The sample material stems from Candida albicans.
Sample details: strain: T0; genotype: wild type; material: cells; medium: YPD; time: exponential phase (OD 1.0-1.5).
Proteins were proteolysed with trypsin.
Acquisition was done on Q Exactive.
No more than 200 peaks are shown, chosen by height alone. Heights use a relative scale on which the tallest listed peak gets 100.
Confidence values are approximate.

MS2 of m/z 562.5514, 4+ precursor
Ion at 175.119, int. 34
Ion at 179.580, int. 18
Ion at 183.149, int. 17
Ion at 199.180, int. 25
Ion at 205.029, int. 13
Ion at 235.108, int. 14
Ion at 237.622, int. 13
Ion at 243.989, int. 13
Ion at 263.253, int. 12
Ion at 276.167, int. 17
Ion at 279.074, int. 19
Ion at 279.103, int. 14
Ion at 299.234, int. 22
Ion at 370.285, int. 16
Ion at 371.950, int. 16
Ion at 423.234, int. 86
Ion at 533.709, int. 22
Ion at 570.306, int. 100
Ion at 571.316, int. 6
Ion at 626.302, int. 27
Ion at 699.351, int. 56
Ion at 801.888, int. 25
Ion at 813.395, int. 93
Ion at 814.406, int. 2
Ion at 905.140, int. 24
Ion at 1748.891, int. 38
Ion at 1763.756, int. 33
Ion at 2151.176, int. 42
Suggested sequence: KKLVADGVFYAELNEFFTR
Confidence: 90%
Chemical formula: C106H159N25O29
Theoretical neutral mass: 2246.1736 Da
Precursor error: +1.3 ppm
Share of listed intensity explained: 51%
Bond coverage: 7 of 18
From protein: Small ribosomal subunit protein uS3 (RPS3, A0A1D8PSV5)
Species: Candida albicans
Observed mass: 2246.176 Da
Marked peaks:
- y1, 175.12
- internal YA, 235.11
- y2, 276.17
- b3, 370.29
- y3, 423.23
- y4, 570.31
- y5, 699.35
- y6, 813.40